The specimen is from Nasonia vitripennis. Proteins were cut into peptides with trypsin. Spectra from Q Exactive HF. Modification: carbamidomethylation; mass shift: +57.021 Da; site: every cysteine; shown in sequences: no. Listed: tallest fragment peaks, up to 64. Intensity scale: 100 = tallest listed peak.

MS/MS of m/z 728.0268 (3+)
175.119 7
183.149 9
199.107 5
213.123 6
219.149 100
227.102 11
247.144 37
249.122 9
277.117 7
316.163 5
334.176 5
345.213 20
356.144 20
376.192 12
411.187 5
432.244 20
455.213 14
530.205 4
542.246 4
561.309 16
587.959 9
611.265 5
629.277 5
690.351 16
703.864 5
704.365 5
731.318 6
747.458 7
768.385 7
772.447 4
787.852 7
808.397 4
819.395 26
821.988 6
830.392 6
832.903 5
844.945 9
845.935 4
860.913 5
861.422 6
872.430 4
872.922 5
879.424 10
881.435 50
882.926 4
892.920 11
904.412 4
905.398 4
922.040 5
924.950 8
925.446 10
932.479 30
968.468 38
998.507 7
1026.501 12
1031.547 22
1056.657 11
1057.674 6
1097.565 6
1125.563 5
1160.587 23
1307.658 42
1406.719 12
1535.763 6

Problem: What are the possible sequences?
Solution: FVSSPEEVFEVIEEGKSNR (99%)

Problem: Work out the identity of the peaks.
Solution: 175.119 -> y1 | 199.107 -> internal-PE-CO | 219.149 -> a2 | 227.102 -> internal-PE | 247.144 -> b2 | 249.122 -> internal-FE-CO | 277.117 -> internal-FE | 316.163 -> b3-H2O | 334.176 -> b3 | 356.144 -> internal-PEE | 376.192 -> y3 | 455.213 -> internal-PEEV | 561.309 -> y5 | 690.351 -> y6 | 703.864 -> y12^2+ | 704.365 -> y12^2+ iso1 | 768.385 -> y13^2+ | 819.395 -> y7 | 832.903 -> y14^2+ | 872.430 -> y15-H2O^2+ | 872.922 -> y15-NH3^2+ | 881.435 -> y15^2+ | 924.950 -> y16^2+ | 925.446 -> y16^2+ iso1 | 932.479 -> y8 | 968.468 -> y17^2+ | 1031.547 -> y9 | 1160.587 -> y10 | 1307.658 -> y11 | 1406.719 -> y12 | 1535.763 -> y13

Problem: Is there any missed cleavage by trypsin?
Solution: Missed cleavage count: 1; located after K16.

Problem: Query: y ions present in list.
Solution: y1, y3, y5, y6, y7, y8, y9, y10, y11, y12, y13, y14, y15, y16 and y17.

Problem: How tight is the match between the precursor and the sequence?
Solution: Computed m/z 728.0269, giving -0.2 ppm error.

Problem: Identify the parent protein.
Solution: Kinesin-like protein (A0A7M7TDY1), residues 183 to 201 (other genes whose proteins hold it: 8).